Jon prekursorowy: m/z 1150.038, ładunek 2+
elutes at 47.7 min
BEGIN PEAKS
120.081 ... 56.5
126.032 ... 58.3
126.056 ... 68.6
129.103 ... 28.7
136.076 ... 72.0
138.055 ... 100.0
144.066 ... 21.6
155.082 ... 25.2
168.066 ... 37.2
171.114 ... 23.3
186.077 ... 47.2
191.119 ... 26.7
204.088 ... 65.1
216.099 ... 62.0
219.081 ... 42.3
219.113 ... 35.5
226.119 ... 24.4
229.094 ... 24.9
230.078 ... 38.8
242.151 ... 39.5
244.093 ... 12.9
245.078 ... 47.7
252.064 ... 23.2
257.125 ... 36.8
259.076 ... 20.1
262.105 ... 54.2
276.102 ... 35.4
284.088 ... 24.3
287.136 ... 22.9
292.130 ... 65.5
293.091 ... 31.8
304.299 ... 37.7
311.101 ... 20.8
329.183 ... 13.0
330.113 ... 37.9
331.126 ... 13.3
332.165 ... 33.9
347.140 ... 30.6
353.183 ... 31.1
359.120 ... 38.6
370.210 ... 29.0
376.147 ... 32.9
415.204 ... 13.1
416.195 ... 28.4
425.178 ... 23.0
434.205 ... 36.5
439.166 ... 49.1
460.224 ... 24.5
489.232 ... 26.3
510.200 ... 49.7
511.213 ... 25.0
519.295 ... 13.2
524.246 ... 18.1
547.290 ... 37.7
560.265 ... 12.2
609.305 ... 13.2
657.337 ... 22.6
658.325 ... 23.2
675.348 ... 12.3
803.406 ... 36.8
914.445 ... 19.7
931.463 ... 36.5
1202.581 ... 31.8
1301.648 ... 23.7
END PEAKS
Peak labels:
120.081 → imm F
136.076 → imm Y
191.119 → a2
219.113 → b2
229.094 → internal GGN
242.151 → internal AIG
244.093 → y2-H2O
245.078 → y2-NH3
262.105 → y2
287.136 → internal ASQ
329.183 → internal SQL
332.165 → internal M(+15.99)AI
347.140 → internal QM(+15.99)A
359.120 → y4-NH3
370.210 → internal QLQ
376.147 → y4
416.195 → b4-H2O
434.205 → b4
439.166 → internal YQM(+15.99)
460.224 → internal QM(+15.99)AI
489.232 → y5
510.200 → internal YQM(+15.99)A
519.295 → a5
547.290 → b5
560.265 → y6
657.337 → b6-H2O
658.325 → b6-NH3
675.348 → b6
803.406 → b7
914.445 → b8-NH3
931.463 → b8
1202.581 → b11
1301.648 → b12
Candidate: FASQLQQQGVDVYQM(+15.99)AIGGNE (prob. 99%)
Modifications: oxidation on M15
Formula: C98H151N27O35S
Calculated mass: 2298.0587 Da
Explained intensity: 49%
Backbone bonds with an ion: 12 of 20
Protein match: Uncharacterized protein (A0A913YGY0)
Termini: one end was not made by the enzyme
Order not shown by the fragments: F1-A2, S3-Q4, G9-D11, Y13-M15, N20-E21

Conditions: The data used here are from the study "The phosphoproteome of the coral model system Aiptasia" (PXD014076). Sampled organism(s): Exaiptasia diaphana. Phosphoproteomics of the sea anemone Aiptasia comparing aposymbiotic (symbiont-free) and symbiotic anemones. Urea lysis, FASP trypsin/Lys-C digestion, high pH reversed-phase fractionation, TiO2 phosphopeptide enrichment, nanoLC on C18 with Q Exactive HF (DDA) or Orbitrap Fusion Lumos (DIA). Sample details: material: whole anemones; extract: TiO2 phosphopeptide enrichment after high pH fractionation. Protease: trypsin. The data were collected using HCD fragmentation.